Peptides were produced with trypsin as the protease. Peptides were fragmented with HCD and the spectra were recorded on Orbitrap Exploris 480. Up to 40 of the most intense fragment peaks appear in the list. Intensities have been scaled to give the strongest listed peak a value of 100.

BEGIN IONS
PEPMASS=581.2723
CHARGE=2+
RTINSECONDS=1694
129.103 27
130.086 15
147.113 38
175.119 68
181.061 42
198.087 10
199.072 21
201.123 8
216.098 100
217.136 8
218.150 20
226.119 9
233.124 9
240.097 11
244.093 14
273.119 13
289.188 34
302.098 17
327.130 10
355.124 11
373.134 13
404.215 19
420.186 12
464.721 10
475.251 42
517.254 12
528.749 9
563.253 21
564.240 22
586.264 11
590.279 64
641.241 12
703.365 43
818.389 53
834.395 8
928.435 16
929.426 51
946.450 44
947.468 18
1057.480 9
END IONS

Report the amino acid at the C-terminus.
Residue: lysine (K).

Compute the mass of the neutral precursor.
It is 1160.530 Da, since (m/z − 1.00728) × 2 gives that value.

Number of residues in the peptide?
Residues: 11.

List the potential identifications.
SQQDIDADAAK (near certain)

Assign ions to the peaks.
[(129.103, "y1-H2O"), (130.086, "y1-NH3"), (147.113, "y1"), (198.087, "b2-H2O"), (199.072, "b2-NH3"), (201.123, "y2-NH3"), (216.098, "b2"), (218.150, "y2"), (244.093, "int. QD"), (289.188, "y3"), (302.098, "int. DAD"), (327.130, "b3-NH3"), (373.134, "int. DADA"), (404.215, "y4"), (464.721, "y9-H2O^2"), (475.251, "y5"), (528.749, "y10-H2O^2"), (590.279, "y6"), (703.365, "y7"), (818.389, "y8"), (928.435, "y9-H2O"), (929.426, "y9-NH3"), (946.450, "y9"), (1057.480, "y10-NH3")]

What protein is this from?
MICOS complex subunit MIC60 (A0A8R2M9R1), residues 134 to 144; it is shared, with other genes numbering 1.

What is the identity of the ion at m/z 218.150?
Peak m/z 218.150 -> y2: the last 2 residues (AK), charge 1+.

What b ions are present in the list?
b2.

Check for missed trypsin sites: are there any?
Zero.